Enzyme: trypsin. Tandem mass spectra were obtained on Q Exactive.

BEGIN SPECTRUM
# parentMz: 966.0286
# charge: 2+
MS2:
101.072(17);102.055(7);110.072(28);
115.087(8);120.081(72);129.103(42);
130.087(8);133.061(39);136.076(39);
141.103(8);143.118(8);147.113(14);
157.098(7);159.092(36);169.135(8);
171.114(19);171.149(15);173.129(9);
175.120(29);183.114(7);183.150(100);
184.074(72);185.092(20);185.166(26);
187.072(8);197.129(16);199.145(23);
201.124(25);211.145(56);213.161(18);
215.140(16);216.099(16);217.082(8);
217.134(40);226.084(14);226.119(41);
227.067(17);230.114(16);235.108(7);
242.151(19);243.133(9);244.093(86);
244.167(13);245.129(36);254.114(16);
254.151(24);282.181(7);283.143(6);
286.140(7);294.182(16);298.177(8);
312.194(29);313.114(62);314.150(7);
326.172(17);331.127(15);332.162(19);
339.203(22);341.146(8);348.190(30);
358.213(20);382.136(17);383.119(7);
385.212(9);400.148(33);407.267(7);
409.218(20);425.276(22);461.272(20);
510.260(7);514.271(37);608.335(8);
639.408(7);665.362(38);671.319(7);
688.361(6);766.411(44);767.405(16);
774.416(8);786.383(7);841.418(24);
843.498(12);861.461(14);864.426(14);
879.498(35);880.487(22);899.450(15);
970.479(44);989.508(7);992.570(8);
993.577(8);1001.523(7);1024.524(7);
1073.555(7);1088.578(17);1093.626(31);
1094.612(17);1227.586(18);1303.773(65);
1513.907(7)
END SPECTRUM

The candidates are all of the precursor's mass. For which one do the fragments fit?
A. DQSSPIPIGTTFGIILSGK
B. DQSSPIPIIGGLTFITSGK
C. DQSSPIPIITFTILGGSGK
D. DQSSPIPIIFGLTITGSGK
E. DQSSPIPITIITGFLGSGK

Answer E: DQSSPIPITIITGFLGSGK. Number of matched b and y ions: 6 for A, 6 for B, 8 for C, 7 for D and 13 for E.

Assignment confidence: 0.99
Annotation: 101.07 -> imm Q, 120.08 -> imm F, 129.10 -> y1-H2O, 130.09 -> y1-NH3, 147.11 -> y1, 216.10 -> a2, 226.08 -> b2-H2O, 227.07 -> b2-NH3, 244.09 -> b2, 294.18 -> internal PIT-H2O, 298.18 -> internal SPI, 312.19 -> internal PIT, 313.11 -> b3-H2O, 331.13 -> b3, 348.19 -> y4, 400.15 -> b4-H2O, 425.28 -> internal IPIT, 461.27 -> y5, 608.34 -> y6, 639.41 -> internal PITIIT, 665.36 -> y7, 766.41 -> y8, 879.50 -> y9, 992.57 -> y10, 993.58 -> y10 iso1, 1093.63 -> y11, 1303.77 -> y13, 1513.91 -> y15